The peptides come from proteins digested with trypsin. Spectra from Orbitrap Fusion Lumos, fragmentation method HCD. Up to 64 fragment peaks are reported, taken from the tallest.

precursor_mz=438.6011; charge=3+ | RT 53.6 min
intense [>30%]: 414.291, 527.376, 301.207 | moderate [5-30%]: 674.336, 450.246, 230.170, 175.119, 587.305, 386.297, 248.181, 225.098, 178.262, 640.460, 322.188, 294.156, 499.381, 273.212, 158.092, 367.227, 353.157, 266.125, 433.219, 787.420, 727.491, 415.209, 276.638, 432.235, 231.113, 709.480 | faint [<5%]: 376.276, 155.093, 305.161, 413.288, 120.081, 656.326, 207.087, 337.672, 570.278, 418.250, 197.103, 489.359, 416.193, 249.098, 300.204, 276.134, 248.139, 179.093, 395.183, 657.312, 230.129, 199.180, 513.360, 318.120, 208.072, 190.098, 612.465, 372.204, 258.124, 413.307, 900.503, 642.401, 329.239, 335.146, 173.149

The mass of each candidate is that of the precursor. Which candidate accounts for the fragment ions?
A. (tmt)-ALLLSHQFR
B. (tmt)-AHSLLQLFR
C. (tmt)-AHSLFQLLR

Pick A, (tmt)-ALLLSHQFR. b and y ion matches: 14 for A, 3 for B and 2 for C.

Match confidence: 0.99
Peak assignments: imm(F) = 120.081; y1-NH3+ = 158.092; y1+ = 175.119; int. SH-CO = 197.103; int. SH-H2O = 207.087; int. SH = 225.098; tag ion = 230.170; int. QF-CO = 248.139; int. HQ = 266.125; a1+ = 273.212; int. QF = 276.134; y4++ = 294.156; b1+ = 301.207; y2-NH3+ = 305.161; y2+ = 322.188; int. SHQ-H2O = 335.146; y5++ = 337.672; int. SHQ = 353.157; a2+ = 386.297; b2+ = 414.291; y3-H2O+ = 432.235; y3-NH3+ = 433.219; y3+ = 450.246; a3+ = 499.381; b3+ = 527.376; y4-NH3+ = 570.278; y4+ = 587.305; a4+ = 612.465; b4+ = 640.460; y5-H2O+ = 656.326; y5-NH3+ = 657.312; y5+ = 674.336; b5-H2O+ = 709.480; b5+ = 727.491; y6+ = 787.420; y7+ = 900.503